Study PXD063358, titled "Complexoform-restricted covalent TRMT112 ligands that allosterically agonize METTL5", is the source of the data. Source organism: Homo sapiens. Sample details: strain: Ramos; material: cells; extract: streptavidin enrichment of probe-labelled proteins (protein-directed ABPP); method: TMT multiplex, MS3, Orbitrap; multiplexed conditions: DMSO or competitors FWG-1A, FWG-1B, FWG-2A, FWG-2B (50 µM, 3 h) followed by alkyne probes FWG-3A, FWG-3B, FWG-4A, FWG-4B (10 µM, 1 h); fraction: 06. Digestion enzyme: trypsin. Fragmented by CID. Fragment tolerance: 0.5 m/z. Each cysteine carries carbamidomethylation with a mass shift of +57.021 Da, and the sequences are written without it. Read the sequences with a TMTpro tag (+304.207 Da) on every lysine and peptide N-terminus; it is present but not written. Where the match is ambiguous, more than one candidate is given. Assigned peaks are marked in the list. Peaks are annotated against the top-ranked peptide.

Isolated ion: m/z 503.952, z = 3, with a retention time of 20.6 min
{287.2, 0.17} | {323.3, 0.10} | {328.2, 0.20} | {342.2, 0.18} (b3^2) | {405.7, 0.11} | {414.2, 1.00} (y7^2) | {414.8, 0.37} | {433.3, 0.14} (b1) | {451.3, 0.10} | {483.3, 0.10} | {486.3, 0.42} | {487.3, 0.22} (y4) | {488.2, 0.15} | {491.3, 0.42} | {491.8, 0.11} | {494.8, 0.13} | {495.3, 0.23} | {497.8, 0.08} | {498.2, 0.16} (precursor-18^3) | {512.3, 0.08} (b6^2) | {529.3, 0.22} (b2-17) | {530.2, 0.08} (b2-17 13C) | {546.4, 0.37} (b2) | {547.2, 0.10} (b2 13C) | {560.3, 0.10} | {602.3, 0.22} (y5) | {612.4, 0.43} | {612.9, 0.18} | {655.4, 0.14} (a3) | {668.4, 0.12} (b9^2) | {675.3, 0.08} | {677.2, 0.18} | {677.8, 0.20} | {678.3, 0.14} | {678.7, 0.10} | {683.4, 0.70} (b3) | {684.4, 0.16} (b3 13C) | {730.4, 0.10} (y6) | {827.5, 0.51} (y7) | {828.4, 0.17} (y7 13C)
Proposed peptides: {"QLHPQDIQAR": "99%"}
PTMs: only the fixed ones
Calculated monoisotopic mass: 1508.8384 Da
Cleavages seen: 7 of 9
Species: Homo sapiens
Neutral mass: 1508.834 Da
Order not shown by the fragments: I7-A9